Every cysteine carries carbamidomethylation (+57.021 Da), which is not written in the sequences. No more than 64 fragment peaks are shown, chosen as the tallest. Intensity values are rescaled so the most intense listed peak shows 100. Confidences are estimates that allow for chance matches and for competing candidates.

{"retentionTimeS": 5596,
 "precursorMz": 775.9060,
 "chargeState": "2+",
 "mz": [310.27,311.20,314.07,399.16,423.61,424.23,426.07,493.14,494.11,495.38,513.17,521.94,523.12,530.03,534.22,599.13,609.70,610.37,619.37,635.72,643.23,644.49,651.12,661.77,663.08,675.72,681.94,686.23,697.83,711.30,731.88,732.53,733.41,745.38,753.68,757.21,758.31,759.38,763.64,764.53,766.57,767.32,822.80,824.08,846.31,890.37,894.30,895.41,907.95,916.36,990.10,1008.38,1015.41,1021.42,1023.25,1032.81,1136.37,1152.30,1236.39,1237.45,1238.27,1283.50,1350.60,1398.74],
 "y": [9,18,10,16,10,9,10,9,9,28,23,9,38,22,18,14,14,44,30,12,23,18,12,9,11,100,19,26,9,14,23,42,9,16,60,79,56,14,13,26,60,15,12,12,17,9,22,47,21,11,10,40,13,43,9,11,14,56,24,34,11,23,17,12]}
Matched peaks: [(399.16, "y3 +MDK(+6.02)"), (530.03, "y4 +M"), (643.23, "y5 +I"), (895.41, "y7 +DH"), (1008.38, "y8 +I"), (1136.37, "y9 +Q"), (1237.45, "y10 +T"), (619.37, "y10++"), (1350.60, "y11 +L"), (675.72, "y11++"), (732.53, "y12++ +I"), (314.07, "b3 +SIL"), (1021.42, "b9"), (1283.50, "b11 +MM"), (890.37, "b8-H2O"), (766.57, "parent-H2O++"), (1238.27, "y10 13C")]
Putative IDs:
1) SILTQIDHIMMDK(+6.02) (0.98)
Mods: a heavy SILAC label on K13
Chemical formula: C60[13C]6H113N17O21S2
Explained intensity: 37%
Backbone bonds with an ion: 10 of 12
Order not shown by the fragments: D7-H8, D12-K13

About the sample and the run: The biological source of the sample is Mus musculus. Recorded for this sample: strain: TtT/GF; material: cultured cells; silac mix: vehicle (light) and TGFβ (heavy); fraction: fraction 8. Protease: trypsin. The peptides were measured on LTQ Orbitrap. Fragment masses are of low resolution, good to about 0.5 m/z.